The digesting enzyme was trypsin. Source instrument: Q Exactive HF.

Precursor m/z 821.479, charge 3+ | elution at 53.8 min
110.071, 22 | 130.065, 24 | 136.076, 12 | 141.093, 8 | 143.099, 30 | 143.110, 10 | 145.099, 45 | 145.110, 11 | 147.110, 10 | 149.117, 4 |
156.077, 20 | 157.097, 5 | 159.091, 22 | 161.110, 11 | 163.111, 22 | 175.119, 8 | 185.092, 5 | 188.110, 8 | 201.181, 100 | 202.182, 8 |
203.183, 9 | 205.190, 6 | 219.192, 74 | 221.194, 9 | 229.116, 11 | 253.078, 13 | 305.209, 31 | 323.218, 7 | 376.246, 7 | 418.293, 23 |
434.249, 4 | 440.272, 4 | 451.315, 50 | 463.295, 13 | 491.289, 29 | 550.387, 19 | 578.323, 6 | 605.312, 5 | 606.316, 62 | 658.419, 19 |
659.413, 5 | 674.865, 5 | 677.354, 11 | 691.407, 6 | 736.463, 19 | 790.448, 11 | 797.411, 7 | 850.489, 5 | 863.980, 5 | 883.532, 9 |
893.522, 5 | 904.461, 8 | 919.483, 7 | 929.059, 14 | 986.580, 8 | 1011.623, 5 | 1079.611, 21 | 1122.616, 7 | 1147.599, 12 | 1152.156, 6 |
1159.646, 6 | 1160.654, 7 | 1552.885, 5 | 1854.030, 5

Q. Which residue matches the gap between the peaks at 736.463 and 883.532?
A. They sit 147.069 apart, and that matches phenylalanine (F) (residue mass 147.068).

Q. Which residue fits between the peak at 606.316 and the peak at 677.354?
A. The two peaks differ by 71.038; this matches alanine (A), residue mass 71.037.

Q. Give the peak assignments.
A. y1 451.315; y2 550.387; y3 736.463; y4 883.532; y5 2+ 658.419; y10 2+ 929.059; y11 2+ 986.580; b1 491.289; b2 606.316; b3 677.354; b4 790.448; b5 919.483; b7 1147.599; b9 2+ 863.980; a1 463.295; a2 578.323; imm(W) 159.091; tag ion 305.209

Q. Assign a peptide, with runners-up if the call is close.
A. [iTRAQ8plex]-WN[Deamidated]AIELDK[iTRAQ8plex]FWVK[iTRAQ8plex] (near certain, 99%)